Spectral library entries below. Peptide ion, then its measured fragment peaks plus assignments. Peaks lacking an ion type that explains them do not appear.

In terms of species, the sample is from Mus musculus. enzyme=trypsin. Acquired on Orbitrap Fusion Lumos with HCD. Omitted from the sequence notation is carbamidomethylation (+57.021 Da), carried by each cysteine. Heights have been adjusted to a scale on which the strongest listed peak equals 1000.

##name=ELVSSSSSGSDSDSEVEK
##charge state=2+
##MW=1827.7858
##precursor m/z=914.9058
• 147.112 60 y1+
• 187.108 73 internal-VS
• 215.140 357 a2+
• 225.123 114 b2-H2O+
• 243.135 768 b2+
• 258.145 47 y2-H2O+
• 276.155 135 y2+
• 324.193 212 b3-H2O+
• 342.204 242 b3+
• 375.225 103 y3+
• 411.228 188 b4-H2O+
• 429.235 67 b4+
• 498.257 130 b5-H2O+
• 585.290 68 b6-H2O+
• 591.304 137 y5+
• 672.326 52 b7-H2O+
• 691.784 49 y14-H2O++
• 706.328 81 y6+
• 744.303 114 y15++
• 793.367 177 y7+
• 793.840 186 y16++
• 908.391 165 y8+
• 995.424 237 y9+
• 1052.439 641 y10+
• 1139.472 688 y11+
• 1226.509 633 y12+
• 1295.520 45 y13-H2O+
• 1313.535 580 y13+
• 1400.568 553 y14+
• 1469.593 92 y15-H2O+
• 1487.607 1000 y15+
• 1586.669 145 y16+
Probability correct: 99%

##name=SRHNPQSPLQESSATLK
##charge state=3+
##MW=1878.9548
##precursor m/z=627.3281
• 110.071 186 imm H
• 129.102 163 y1-H2O+
• 147.112 206 y1+
• 226.119 155 internal-PQ
• 248.125 113 b4++
• 258.109 142 internal-QE
• 296.652 125 b5++
• 313.152 137 internal-PQS
• 339.203 114 internal-PLQ
• 360.682 735 b6++
• 381.198 308 b3+
• 395.191 567 b7-H2O++
• 404.199 735 b7++
• 443.720 155 b8-H2O++
• 444.215 294 b8-NH3++
• 452.723 346 b8++
• 495.243 909 b4+
• 509.266 286 b9++
• 537.299 725 y10++
• 573.296 221 b10++
• 606.345 254 y6+
• 621.319 254 precursor-H2O+++
• 693.366 314 y13++
• 720.359 283 b6+
• 735.390 626 y7+
• 789.386 230 b7-H2O+
• 807.387 723 b7+
• 846.437 254 y8-NH3+
• 863.453 703 y8+
• 976.537 245 y9+
• 1073.585 1000 y10+
• 1160.624 520 y11+
Probability correct: 99%

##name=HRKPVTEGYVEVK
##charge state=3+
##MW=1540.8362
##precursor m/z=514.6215
• 110.071 65 imm H
• 129.103 1000 y1-H2O+
• 129.113 29 imm R
• 130.086 75 y1-NH3+
• 136.076 48 imm Y
• 147.114 165 y1+
• 246.182 234 y2+
• 309.696 205 b5++
• 351.216 64 b6-H2O++
• 357.215 50 y3-H2O+
• 360.218 66 b6++
• 375.223 46 y3+
• 424.741 139 b7++
• 508.618 77 precursor-H2O+++
• 534.783 212 b9++
• 584.323 150 b10++
• 639.830 54 b11-H2O++
• 648.842 325 b11++
• 649.342 358 b11++ 13C
• 694.382 119 y6+
• 698.372 110 b12++
• 823.420 77 y7+
• 924.479 112 y8+
Probability correct: 99%

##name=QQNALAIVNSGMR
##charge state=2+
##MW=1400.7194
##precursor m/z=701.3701
• 175.119 66 y1+
• 239.115 72 b2-H2O+
• 240.098 83 b2-NH3+
• 257.124 49 b2+
• 354.143 322 b3-NH3+
• 424.190 57 b4-H2O+
• 425.179 439 b4-NH3+
• 442.206 54 b4+
• 538.263 147 b5-NH3+
• 564.259 166 y5+
• 609.304 133 b6-NH3+
• 663.330 383 y6+
• 692.365 1000 precursor-H2O++
• 776.410 396 y7+
• 830.426 47 y8-NH3+
• 847.449 736 y8+
• 960.532 393 y9+
• 1031.576 150 y10+
• 1145.613 372 y11+
Probability correct: 99%